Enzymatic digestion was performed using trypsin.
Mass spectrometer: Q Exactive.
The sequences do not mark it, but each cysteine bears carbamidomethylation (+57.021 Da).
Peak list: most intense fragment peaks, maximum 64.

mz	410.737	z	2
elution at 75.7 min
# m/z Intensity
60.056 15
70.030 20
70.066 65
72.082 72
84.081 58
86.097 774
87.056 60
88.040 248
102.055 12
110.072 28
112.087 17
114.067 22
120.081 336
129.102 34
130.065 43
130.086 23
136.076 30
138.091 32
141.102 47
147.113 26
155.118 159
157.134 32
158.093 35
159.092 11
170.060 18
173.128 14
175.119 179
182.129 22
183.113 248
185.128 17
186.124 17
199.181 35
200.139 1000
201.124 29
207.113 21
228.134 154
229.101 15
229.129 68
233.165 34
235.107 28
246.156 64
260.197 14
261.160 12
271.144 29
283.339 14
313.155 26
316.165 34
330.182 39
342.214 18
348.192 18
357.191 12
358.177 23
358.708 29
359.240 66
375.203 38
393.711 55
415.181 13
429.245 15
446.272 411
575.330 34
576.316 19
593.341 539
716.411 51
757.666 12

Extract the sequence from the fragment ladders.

The precursor ion at m/z 410.737 carries charge 2+, so its neutral mass is 819.459 Da.

The y series is read from the C-terminus and starts from water plus a proton (19.018):
y1 175.119: +156.101 = R
y2 246.156: +71.037 = A
y3 359.240: +113.084 = L/I
y4 446.272: +87.032 = S
y5 593.341: +147.069 = F
Final y -> MH+: 227.13 = a gap that may be A + R, or L/I + N, or Q + V (this step gives no order)

b series, N-terminal end first, starting from the mass of a proton (1.007):
b2 228.134: +227.127 = a gap that may be A + R, or L/I + N, or Q + V (this step gives no order)
b3 375.203: +147.069 = F

Partial sequence: (227.127 Da)FSLAR. L stands for leucine or isoleucine, which have the same mass.

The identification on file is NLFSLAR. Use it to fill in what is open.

227.127 = NL (calculated 227.127)
Total: 819.460 Da calculated, 819.459 Da from the precursor.

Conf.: almost certain, 99%
Assignments:
86.10: imm(L/I)
87.06: a1
112.09: imm(R-NH3)
120.08: imm(F)
157.13: LA-CO internal
158.09: y1-NH3
173.13: SL-CO internal
175.12: y1
183.11: SL-H2O internal
185.13: LA internal
200.14: a2
201.12: SL internal
207.11: FS-CO internal
228.13: b2
229.13: y2-NH3
233.17: LF-CO internal
235.11: FS internal
246.16: y2
261.16: LF internal
330.18: LFS-H2O internal
342.21: y3-NH3
348.19: LFS internal
357.19: b3-H2O
358.18: b3-NH3
359.24: y3
375.20: b3
429.25: y4-NH3
446.27: y4
576.32: y5-NH3
593.34: y5